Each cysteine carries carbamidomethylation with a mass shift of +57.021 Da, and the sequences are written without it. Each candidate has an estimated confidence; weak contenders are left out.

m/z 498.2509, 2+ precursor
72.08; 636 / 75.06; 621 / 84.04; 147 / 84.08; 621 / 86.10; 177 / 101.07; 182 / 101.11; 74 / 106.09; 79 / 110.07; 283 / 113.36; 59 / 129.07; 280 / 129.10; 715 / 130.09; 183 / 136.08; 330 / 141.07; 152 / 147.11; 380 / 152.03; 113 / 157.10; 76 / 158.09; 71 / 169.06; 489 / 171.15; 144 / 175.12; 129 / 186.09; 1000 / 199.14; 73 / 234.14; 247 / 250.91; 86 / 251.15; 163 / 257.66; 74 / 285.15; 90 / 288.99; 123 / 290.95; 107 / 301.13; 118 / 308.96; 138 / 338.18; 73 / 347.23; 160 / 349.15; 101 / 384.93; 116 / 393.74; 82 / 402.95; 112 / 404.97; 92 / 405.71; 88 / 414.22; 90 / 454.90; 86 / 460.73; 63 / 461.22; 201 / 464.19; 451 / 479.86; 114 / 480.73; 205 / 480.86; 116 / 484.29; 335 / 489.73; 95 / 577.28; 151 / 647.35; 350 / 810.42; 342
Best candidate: GQYYHLSK
Chance of being right: 0.99
Other possibilities: n/a
Mods: none
Calculated monoisotopic mass: 994.4872 Da
Error: +0.0 ppm
Backbone bonds with an ion: 6 of 7
Taxon: Bacillus atrophaeus
Neutral mass: 994.487 Da
Peaks accounted for: 84.04 immonium Q-NH3; 84.08 immonium K-NH3; 86.10 immonium L/I; 101.07 immonium Q; 101.11 immonium K; 110.07 immonium H; 129.10 y1-H2O; 130.09 y1-NH3; 136.08 immonium Y; 147.11 y1; 158.09 a2; 169.06 b2-NH3; 186.09 b2; 234.14 y2; 251.15 internal HL; 301.13 internal YH; 338.18 internal HLS; 347.23 y3; 349.15 b3; 405.71 y6++; 460.73 y7-H2O++; 461.22 y7-NH3++; 464.19 internal YYH; 484.29 y4; 489.73 prec-NH3++; 577.28 internal YYHL; 647.35 y5; 810.42 y6

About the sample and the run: Source organism: Bacillus atrophaeus ATCC 9372. Sample details: strain: ATCC 9372; material: spores; extract: SDS-PAGE single band, trypsin digest. Digestion: trypsin. The instrument used was Q Exactive HF.